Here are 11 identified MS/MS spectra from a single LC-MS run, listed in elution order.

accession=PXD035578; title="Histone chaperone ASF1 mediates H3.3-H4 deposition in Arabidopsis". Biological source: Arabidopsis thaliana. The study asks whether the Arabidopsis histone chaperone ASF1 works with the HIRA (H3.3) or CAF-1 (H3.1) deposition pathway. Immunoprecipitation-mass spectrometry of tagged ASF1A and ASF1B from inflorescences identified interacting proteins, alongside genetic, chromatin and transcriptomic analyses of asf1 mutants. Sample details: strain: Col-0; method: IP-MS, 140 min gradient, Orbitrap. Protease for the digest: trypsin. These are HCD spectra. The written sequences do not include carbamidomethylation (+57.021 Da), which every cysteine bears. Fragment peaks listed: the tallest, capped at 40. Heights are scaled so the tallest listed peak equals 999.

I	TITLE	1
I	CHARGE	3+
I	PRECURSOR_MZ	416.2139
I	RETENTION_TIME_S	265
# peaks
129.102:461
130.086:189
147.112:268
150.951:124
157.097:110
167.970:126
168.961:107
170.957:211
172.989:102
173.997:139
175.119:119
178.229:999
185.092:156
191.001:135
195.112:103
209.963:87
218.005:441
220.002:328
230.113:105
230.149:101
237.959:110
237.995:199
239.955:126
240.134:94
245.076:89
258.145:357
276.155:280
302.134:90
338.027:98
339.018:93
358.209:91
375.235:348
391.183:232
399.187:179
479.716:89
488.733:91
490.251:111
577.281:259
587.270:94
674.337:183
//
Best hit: KTQQSPSVDEK
Match confidence: 0.99
Matched intensity: 37%
Cleavages seen: 8 of 10
Source protein: WD-40 repeat-containing protein MSI4 (MSI4, O22607)
Residues the ladder does not order: K1-T2, Q4-S5
Matched peaks: 129.102 -> y1-18; 130.086 -> y1-17; 147.112 -> y1; 230.149 -> b2; 258.145 -> y2-18; 276.155 -> y2; 302.134 -> SVD internal; 358.209 -> b3; 391.183 -> y3; 399.187 -> PSVD internal; 490.251 -> y4; 577.281 -> y5; 674.337 -> y6

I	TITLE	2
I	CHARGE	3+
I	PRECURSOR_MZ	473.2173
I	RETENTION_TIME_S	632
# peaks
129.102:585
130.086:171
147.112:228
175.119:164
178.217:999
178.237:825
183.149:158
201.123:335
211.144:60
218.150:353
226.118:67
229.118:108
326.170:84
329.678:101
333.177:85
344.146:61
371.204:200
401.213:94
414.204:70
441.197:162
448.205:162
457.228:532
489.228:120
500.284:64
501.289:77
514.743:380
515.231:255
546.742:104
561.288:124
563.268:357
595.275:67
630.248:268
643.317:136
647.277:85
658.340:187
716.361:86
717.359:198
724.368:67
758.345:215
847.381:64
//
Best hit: VEPDGDM(+15.99)TRPER
Match confidence: 0.90
Matched intensity: 25%
Cleavages seen: 5 of 11
Residues the ladder does not order: V1-E2, G5-R9, P10-E11
Matched peaks: 175.119 -> y1; 201.123 -> a2; 229.118 -> b2; 326.170 -> b3; 401.213 -> y3; 441.197 -> b4; 457.228 -> y8-64^2; 489.228 -> y8^2; 514.743 -> y9-64^2; 546.742 -> y9^2

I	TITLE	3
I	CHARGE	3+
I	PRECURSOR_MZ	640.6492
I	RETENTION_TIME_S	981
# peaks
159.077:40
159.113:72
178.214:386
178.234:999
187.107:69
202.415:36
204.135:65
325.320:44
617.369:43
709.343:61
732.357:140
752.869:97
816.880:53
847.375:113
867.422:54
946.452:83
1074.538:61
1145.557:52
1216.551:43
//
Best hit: VSTGASSNAAKVDGPSSAEGK
Match confidence: 0.90
Matched intensity: 35%
Cleavages seen: 9 of 20
Residues the ladder does not order: V1-S2, G4-A5, S7-A10, G14-E19, G20-K21
Matched peaks: 159.113 -> a2; 187.107 -> b2; 204.135 -> y2; 709.343 -> y15^2; 732.357 -> y8; 752.869 -> y16^2; 816.880 -> y18^2; 847.375 -> y9; 867.422 -> y19^2; 946.452 -> y10; 1074.538 -> y11

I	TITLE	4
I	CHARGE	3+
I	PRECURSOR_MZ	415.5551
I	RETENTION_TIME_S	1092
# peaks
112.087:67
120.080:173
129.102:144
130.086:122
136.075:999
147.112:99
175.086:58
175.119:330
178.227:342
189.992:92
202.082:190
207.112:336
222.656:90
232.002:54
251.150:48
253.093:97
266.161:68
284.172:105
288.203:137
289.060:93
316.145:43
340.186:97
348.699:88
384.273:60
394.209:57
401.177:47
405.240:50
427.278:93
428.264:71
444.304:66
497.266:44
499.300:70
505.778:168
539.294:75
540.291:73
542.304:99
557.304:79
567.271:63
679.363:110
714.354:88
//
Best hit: AYSNIHDLRR
Match confidence: 0.99
Matched intensity: 58%
Cleavages seen: 5 of 9
Residues the ladder does not order: A1-Y2, S3-N4, H6-D7, L8-R9
Matched peaks: 112.087 -> imm. R-17; 136.075 -> imm. Y; 175.119 -> y1; 202.082 -> SN internal; 207.112 -> a2; 222.656 -> y3^2; 251.150 -> IH internal; 253.093 -> HD internal; 340.186 -> y5-17^2; 348.699 -> y5^2; 401.177 -> b7^2; 405.240 -> y6^2; 427.278 -> y3-17; 444.304 -> y3; 497.266 -> y8-17^2; 505.778 -> y8^2; 542.304 -> y4-17; 679.363 -> y5-17

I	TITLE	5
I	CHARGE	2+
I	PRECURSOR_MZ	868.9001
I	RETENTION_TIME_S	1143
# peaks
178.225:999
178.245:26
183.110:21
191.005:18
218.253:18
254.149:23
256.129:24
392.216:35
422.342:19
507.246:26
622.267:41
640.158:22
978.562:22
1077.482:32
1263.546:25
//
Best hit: VTATTADGNNAVDDGTSK
Match confidence: 0.90
Matched intensity: 15%
Cleavages seen: 5 of 17
Residues the ladder does not order: V1-T5, A6-D7, G8-V12, G15-K18
Matched peaks: 183.110 -> b2-18; 254.149 -> b3-18; 392.216 -> y4; 507.246 -> y5; 622.267 -> y6; 1077.482 -> y11; 1263.546 -> y13

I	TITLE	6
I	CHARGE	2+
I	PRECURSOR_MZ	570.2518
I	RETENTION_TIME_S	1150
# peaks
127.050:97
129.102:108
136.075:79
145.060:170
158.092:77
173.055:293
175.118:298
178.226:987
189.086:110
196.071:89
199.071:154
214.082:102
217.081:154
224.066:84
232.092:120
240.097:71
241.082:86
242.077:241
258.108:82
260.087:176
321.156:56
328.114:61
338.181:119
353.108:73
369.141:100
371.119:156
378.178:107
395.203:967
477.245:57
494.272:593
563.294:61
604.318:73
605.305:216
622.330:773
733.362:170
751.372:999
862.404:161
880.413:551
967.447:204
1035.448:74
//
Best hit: DGSEEQVGYR
Match confidence: 0.99
Matched intensity: 78%
Cleavages seen: 8 of 9
Residues the ladder does not order: D1-G2
Matched peaks: 136.075 -> imm. Y; 145.060 -> a2; 158.092 -> y1-17; 173.055 -> b2; 175.118 -> y1; 189.086 -> SE-28 internal; 199.071 -> SE-18 internal; 217.081 -> SE internal; 232.092 -> a3; 240.097 -> EQ-18 internal; 242.077 -> b3-18; 258.108 -> EQ internal; 260.087 -> b3; 321.156 -> y2-17; 338.181 -> y2; 371.119 -> b4-18; 378.178 -> y3-17; 395.203 -> y3; 477.245 -> y4-17; 494.272 -> y4; 605.305 -> y5-17; 622.330 -> y5; 733.362 -> y6-18; 751.372 -> y6; 862.404 -> y7-18; 880.413 -> y7; 967.447 -> y8

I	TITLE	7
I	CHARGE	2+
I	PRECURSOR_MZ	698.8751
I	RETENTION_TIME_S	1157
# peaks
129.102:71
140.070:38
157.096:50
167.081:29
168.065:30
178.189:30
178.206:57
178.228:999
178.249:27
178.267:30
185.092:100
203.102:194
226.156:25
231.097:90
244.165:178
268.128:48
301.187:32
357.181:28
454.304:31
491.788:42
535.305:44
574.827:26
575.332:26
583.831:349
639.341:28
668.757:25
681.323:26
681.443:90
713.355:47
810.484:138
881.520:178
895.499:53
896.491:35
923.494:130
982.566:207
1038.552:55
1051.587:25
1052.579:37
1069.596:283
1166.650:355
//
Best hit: TEPSTAEARPLPK
Match confidence: 0.99
Matched intensity: 61%
Cleavages seen: 8 of 12
Residues the ladder does not order: T1-E2, A8-R9, P10-L11, P12-K13
Matched peaks: 129.102 -> y1-18; 157.096 -> PS-28 internal; 167.081 -> PS-18 internal; 185.092 -> PS internal; 203.102 -> a2; 226.156 -> y2-18; 231.097 -> b2; 244.165 -> y2; 454.304 -> y4; 491.788 -> y9^2; 535.305 -> y10^2; 574.827 -> y11-18^2; 575.332 -> y11-18^2 13C; 583.831 -> y11^2; 639.341 -> y12-18^2; 681.443 -> y6; 810.484 -> y7; 881.520 -> y8; 982.566 -> y9; 1051.587 -> y10-18; 1052.579 -> y10-17; 1069.596 -> y10; 1166.650 -> y11

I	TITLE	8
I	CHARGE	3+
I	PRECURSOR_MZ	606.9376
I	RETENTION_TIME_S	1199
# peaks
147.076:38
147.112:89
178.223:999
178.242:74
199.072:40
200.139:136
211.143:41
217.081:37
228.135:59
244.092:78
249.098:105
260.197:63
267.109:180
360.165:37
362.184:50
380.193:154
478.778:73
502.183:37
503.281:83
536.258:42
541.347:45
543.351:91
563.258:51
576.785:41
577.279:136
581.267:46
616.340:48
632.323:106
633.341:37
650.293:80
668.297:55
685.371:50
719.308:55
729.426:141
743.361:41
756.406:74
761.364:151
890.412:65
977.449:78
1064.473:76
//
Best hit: EHISNSSSSEEENELK
Match confidence: 0.99
Matched intensity: 38%
Cleavages seen: 12 of 15
Residues the ladder does not order: E1-H2, S4-N5, N13-E14
Matched peaks: 147.112 -> y1; 249.098 -> b2-18; 260.197 -> y2; 267.109 -> b2; 362.184 -> b3-18; 380.193 -> b3; 503.281 -> y4; 563.258 -> b5-18; 581.267 -> b5; 632.323 -> y5; 650.293 -> b6-18; 668.297 -> b6; 743.361 -> y6-18; 761.364 -> y6; 890.412 -> y7; 977.449 -> y8; 1064.473 -> y9

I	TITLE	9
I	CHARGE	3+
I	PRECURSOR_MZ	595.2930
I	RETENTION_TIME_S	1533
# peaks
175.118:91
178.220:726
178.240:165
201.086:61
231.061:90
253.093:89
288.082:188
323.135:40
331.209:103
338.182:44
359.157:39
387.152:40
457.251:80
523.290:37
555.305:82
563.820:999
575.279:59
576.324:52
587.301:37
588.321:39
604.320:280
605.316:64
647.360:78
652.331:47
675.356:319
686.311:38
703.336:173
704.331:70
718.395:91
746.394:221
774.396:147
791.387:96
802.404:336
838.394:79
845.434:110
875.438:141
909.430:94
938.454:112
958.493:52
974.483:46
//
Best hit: RAAASFAAEAGEETM(+15.99)KK
Match confidence: 0.99
Matched intensity: 34%
Cleavages seen: 8 of 16
Residues the ladder does not order: R1-S5, G11-E12, T14-K17
Matched peaks: 338.182 -> b7^2; 387.152 -> EAGE internal; 457.251 -> b5; 523.290 -> y4; 576.324 -> a6; 604.320 -> b6; 647.360 -> a7; 652.331 -> y5; 675.356 -> b7; 718.395 -> a8; 746.394 -> b8; 774.396 -> y7-64; 838.394 -> y7; 845.434 -> y8-64; 875.438 -> b9; 909.430 -> y8; 974.483 -> y9-64

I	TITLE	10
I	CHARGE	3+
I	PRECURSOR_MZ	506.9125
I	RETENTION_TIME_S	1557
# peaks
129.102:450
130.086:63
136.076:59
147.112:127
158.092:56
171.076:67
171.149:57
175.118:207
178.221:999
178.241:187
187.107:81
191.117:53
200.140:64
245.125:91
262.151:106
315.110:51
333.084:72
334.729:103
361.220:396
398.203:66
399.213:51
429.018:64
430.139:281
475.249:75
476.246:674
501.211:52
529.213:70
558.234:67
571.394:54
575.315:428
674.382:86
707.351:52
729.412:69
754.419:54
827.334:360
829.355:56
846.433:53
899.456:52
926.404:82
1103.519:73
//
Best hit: ESAKPCGDVVDVSR
Match confidence: 0.99
Matched intensity: 53%
Cleavages seen: 8 of 13
Residues the ladder does not order: E1-K4, P5-C6, G7-D8
Matched peaks: 158.092 -> y1-17; 175.118 -> y1; 187.107 -> VS internal; 200.140 -> AK internal; 245.125 -> y2-17; 262.151 -> y2; 315.110 -> PCG internal; 333.084 -> CGD internal; 361.220 -> y3; 398.203 -> b4-18; 430.139 -> PCGD internal; 476.246 -> y4; 575.315 -> y5; 674.382 -> y6; 827.334 -> b8-18; 846.433 -> y8; 926.404 -> b9-18; 1103.519 -> y10

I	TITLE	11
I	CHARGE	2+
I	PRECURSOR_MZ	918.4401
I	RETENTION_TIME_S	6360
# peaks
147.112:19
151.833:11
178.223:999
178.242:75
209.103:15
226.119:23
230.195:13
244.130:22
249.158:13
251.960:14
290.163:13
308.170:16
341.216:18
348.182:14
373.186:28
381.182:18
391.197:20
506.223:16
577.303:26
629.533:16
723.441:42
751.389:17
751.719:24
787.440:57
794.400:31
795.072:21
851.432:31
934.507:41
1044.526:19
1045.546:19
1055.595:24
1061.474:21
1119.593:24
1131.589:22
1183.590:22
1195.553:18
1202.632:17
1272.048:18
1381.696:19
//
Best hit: DKFDFGQFPIM(+15.99)LM(+15.99)SK
Match confidence: 0.90
Matched intensity: 19%
Cleavages seen: 7 of 14
Residues the ladder does not order: D1-K2, G6-F8, P9-L12, M13-S14
Matched peaks: 147.112 -> y1; 226.119 -> b2-18; 244.130 -> b2; 373.186 -> b3-18; 381.182 -> y3; 391.197 -> b3; 506.223 -> b4; 577.303 -> y5-64; 787.440 -> y7-64; 851.432 -> y7; 934.507 -> y8-64; 1119.593 -> y10-64; 1183.590 -> y10